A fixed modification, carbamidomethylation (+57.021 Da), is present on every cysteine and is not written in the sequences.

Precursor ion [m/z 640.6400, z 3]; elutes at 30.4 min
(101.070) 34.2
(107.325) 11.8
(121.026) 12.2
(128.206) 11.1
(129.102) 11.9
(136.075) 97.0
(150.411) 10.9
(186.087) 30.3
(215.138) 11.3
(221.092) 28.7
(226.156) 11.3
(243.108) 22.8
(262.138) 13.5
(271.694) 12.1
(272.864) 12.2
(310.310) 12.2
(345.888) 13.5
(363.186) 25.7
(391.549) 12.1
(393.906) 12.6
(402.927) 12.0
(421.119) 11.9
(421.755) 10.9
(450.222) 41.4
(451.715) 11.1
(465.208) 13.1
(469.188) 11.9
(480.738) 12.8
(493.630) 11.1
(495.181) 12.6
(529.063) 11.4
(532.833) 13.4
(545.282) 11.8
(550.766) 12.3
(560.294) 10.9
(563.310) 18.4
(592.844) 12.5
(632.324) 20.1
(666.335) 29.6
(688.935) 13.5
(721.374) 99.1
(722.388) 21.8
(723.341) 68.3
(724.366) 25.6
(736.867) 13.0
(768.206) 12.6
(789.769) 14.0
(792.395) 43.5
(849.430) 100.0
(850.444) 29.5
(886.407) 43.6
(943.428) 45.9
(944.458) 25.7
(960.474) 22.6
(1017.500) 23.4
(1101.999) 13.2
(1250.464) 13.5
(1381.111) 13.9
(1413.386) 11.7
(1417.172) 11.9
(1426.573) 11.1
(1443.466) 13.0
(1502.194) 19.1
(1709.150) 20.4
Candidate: YGPKGYGYGQGAGTLSTDK
Confidence: 99%
Runners-up: nothing close
Monoisotopic mass: 1918.9061 Da; Error: -4.1 ppm; Cleavages seen: 12 of 18; Source protein: Cysteine and glycine-rich protein 1 (CSRP1, P21291); Residues: 66-84; Organism: Homo sapiens; Measured neutral mass: 1918.898 Da; Residues whose order the peaks leave open: Y1-G2, P3-Y6, G13-T14, D18-K19
What each peak is: 849.430 y9, 721.374 y7, 136.075 Imm-Y, 723.341 b7, 943.428 b9, 886.407 b8, 792.395 y8, 450.222 y4, 101.070 Imm-Q, 186.087 internal GQ, 666.335 b6, 221.092 b2, 363.186 y3, 1017.500 y11-NH3, 243.108 internal GQG, 960.474 y10-NH3, 563.310 y5, 262.138 y2, 480.738 y10-NH3^2+, 129.102 y1-H2O, 226.156 internal PK, 215.138 internal TL

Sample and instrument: The sample was sourced from Homo sapiens. Peptides were generated by digestion with trypsin. Note that fragmentation was by HCD.